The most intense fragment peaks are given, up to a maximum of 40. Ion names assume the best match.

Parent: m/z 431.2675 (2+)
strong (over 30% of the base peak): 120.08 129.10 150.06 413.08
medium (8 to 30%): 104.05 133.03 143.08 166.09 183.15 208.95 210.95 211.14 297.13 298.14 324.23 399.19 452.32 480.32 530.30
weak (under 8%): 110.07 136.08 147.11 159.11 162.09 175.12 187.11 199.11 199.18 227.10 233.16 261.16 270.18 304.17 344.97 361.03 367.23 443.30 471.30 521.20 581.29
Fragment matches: 150.06 [y1 +M], 297.13 [y2 +F], 452.32 [b4], 324.23 [int. PIL], 471.30 [int. PILF], 104.05 [immonium M], 120.08 [immonium F]
Candidates, best first:
1) IKPILFM, 50%
2) something unlisted, 50%
Measured neutral mass: 860.520 Da

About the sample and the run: Organism: Drosophila melanogaster. Protease used: trypsin. Fragmentation: HCD; instrument: Q Exactive.